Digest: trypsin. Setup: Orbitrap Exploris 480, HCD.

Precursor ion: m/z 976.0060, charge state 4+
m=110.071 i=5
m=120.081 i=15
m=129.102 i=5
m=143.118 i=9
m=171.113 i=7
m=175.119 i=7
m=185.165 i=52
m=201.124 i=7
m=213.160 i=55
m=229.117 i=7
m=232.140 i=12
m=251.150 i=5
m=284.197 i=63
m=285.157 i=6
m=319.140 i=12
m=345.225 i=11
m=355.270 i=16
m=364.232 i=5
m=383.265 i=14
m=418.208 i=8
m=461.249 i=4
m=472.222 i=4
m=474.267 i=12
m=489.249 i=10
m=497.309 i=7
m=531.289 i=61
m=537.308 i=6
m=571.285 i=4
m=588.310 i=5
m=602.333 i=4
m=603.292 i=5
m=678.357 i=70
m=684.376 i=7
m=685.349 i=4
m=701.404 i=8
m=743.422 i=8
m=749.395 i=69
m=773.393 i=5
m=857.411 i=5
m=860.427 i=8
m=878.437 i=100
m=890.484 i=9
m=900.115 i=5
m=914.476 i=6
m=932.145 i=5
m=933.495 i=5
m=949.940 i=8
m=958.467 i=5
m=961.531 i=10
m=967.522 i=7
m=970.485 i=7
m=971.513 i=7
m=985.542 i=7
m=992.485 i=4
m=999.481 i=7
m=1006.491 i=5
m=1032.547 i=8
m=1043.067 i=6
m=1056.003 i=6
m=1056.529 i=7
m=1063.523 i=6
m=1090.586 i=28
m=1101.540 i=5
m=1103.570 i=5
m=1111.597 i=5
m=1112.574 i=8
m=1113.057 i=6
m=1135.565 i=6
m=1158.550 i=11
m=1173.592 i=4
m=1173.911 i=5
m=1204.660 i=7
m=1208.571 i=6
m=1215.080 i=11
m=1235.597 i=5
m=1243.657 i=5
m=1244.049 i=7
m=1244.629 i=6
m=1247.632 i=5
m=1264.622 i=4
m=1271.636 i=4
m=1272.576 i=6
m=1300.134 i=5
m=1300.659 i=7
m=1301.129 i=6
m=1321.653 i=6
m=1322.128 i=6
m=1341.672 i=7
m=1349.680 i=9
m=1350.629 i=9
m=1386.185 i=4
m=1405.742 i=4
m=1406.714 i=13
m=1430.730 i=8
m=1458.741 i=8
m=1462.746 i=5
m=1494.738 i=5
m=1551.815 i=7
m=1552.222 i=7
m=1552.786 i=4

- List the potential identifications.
  1) IVAVNGFVNAGPDFYDHPKVLNGASDLLVEAFGEIGR (very high)

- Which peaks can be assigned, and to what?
  110.071 = imm(H); 120.081 = imm(F); 143.118 = VA-CO internal; 171.113 = VA internal; 175.119 = y1; 185.165 = a2; 201.124 = DL-CO internal; 213.160 = b2; 229.117 = DL internal; 232.140 = y2; 284.197 = b3; 285.157 = AVN internal; 319.140 = NGF internal; 345.225 = y3; 355.270 = a4; 383.265 = b4; 418.208 = VNGF internal; 474.267 = y4; 489.249 = y9^2; 497.309 = b5; 531.289 = y5; 537.308 = b6-NH3; 602.333 = y11^2; 678.357 = y6; 684.376 = b7-NH3; 701.404 = b7; 749.395 = y7; 860.427 = y8-H2O; 878.437 = y8; 900.115 = b26^3; 971.513 = p-H2O^4; 985.542 = b10; 1043.067 = y20^2; 1090.586 = y10; 1111.597 = y21^2; 1135.565 = y32^3; 1173.592 = y33^3; 1349.680 = b26^2; 1405.742 = y13; 1458.741 = y27^2; 1462.746 = b28^2

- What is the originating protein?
  Endoribonuclease L-PSP (Amuc_1705, B2UMG7), residues 93 to 129.

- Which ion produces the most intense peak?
  m/z 878.437 is due to y8, that is, the last 8 residues (EAFGEIGR), charge 1+.

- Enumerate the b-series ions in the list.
  b2, b3, b4, b5, b7, b10, b26 and b28.